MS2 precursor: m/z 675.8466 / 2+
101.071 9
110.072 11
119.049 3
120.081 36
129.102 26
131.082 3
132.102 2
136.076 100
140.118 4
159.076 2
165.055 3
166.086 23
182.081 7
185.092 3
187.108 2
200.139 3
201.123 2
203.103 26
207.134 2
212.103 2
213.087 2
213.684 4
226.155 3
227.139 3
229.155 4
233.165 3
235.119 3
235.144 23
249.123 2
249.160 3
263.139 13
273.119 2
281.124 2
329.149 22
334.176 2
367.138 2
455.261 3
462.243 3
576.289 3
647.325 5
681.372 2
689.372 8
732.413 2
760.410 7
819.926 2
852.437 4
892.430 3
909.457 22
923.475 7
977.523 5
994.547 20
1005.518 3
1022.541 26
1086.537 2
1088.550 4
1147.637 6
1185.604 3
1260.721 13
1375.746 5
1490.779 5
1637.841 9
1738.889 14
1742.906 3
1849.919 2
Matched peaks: 166.09: y1 | 329.15: y2 | 1088.55: y9 | 263.14: b2 | 334.18: b3 | 681.37: b6 | 909.46: b8 | 1022.54: b9 | 1185.60: b10 | 892.43: b8-NH3 | 1005.52: b9-NH3 | 235.14: a2 | 994.55: a9 | 235.12: PH internal | 455.26: LNNL internal | 462.24: PHLN internal | 576.29: PHLNN internal | 689.37: PHLNNL internal | 110.07: immonium H | 120.08: immonium F | 136.08: immonium Y
Peptide candidates:
- YVAPHLNNLYF (0.99)
Calculated monoisotopic mass: 1349.6768 Da | Share of listed intensity explained: 60% | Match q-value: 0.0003 | From protein: Transmembrane protein 180 (MFSD13A, Q14CX5) | Organism: Homo sapiens | Measured neutral mass: 1349.679 Da

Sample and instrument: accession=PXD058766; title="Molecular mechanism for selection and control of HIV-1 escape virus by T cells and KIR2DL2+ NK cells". Species in the dataset: Homo sapiens and Human immunodeficiency virus 1. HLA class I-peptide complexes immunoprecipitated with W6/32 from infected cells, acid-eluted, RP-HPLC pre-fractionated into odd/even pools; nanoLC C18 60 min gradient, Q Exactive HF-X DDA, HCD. Recorded for this sample: strain: CD4.221-C*12:02; material: B lymphoblastoid cells; treatment: HIV-1 NL4-3 PolV472A infection; genotype: virus Pol V472A mutant; time: 3 days post infection; extract: HLA class I peptides (W6/32 immunoprecipitation); fraction: even fraction pool. Keep in mind that nobody digested this sample with a protease before measuring it.